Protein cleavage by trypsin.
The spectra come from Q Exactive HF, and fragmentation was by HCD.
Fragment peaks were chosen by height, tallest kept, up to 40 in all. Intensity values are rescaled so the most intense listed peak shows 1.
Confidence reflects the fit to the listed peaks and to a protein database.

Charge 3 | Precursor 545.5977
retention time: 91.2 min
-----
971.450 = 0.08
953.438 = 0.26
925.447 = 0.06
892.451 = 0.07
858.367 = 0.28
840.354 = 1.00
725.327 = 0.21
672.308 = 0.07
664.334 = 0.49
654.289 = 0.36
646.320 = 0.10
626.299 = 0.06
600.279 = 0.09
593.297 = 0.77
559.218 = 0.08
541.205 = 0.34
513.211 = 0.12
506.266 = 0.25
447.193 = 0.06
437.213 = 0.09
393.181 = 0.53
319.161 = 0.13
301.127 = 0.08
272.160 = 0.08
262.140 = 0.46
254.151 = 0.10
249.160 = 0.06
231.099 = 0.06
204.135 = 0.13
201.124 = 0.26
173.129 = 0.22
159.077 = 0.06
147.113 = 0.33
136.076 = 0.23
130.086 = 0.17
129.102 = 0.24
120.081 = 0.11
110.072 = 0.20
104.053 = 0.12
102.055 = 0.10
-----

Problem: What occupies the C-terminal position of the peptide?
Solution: Residue: lysine (K).

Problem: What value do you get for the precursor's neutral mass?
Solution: Taking the proton mass 1.00728 off the m/z and then multiplying by 3 gives 1633.771 Da.

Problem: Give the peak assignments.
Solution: 147.113 = y1 | 262.140 = y2 | 393.181 = y3 | 506.266 = y4 | 593.297 = y5 | 664.334 = y6 | 892.451 = y8 | 559.218 = b4 | 672.308 = b5 | 858.367 = b7 | 971.450 = b8 | 129.102 = y1-H2O | 130.086 = y1-NH3 | 646.320 = y6-H2O | 541.205 = b4-H2O | 654.289 = b5-H2O | 725.327 = b6-H2O | 840.354 = b7-H2O | 953.438 = b8-H2O | 102.055 = a1 | 231.099 = a2 | 159.077 = internal-AS | 173.129 = internal-SL-CO | 201.124 = internal-SL | 254.151 = internal-LAS-H2O | 272.160 = internal-LAS | 437.213 = internal-HLAD | 447.193 = internal-SLMD | 104.053 = immonium M | 110.072 = immonium H | 136.076 = immonium Y

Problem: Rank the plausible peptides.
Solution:
1. EEYHLADLASLMDK	0.99

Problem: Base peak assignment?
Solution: The ion b7-H2O accounts for m/z 840.354: the first 7 residues (EEYHLAD), charge 1+ after loss of water.